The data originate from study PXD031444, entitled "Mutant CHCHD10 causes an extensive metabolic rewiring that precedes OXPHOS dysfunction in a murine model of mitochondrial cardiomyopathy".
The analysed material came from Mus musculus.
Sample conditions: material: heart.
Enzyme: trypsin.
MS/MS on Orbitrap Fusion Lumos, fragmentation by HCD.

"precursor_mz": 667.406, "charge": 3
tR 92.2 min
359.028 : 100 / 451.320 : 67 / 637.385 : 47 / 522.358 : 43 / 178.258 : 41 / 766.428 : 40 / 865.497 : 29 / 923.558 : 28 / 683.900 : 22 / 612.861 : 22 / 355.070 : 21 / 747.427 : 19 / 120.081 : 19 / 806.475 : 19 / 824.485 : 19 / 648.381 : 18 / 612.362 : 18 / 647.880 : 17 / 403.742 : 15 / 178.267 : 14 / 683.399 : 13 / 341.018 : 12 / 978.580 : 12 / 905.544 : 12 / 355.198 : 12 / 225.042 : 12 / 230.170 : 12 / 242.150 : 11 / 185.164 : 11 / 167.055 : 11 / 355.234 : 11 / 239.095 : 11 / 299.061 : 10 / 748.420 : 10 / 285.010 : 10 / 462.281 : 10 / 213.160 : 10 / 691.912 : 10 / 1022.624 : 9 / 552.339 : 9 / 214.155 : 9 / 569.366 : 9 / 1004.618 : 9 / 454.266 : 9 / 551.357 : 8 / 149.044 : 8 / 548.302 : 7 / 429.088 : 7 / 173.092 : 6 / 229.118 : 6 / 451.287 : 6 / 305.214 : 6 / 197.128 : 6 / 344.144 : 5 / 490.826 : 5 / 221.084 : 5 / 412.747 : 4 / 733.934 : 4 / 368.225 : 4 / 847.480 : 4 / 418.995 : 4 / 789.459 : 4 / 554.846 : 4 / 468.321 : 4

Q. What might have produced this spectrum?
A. QLLLTPSAVVIVEDAK[TMTpro] - 0.99

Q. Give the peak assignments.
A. VI-CO internal 185.164, VI internal 213.160, a2 214.155, VE internal 229.118, b2 242.150, intact tag 305.214, VED internal 344.144, PSAV internal 355.198, b3 355.234, b4-NH3 451.287, y1 451.320, PSAVV internal 454.266, b4 468.321, y2 522.358, b5-H2O 551.357, b5-NH3 552.339, b5 569.366, y3 637.385, y4-H2O 748.420, y4 766.428, b8-H2O 806.475, b8 824.485, y5-H2O 847.480, y5 865.497, b9-H2O 905.544, b9 923.558, y6 978.580, b10-H2O 1004.618, b10 1022.624

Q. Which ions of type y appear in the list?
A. y1, y2, y3, y4, y5 and y6.

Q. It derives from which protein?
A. Unconventional myosin-Ic (Myo1c, Q9WTI7), residues 939 to 954.

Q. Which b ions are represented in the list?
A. b2, b3, b4, b5, b8, b9 and b10.

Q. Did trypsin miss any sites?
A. Missed sites: 0.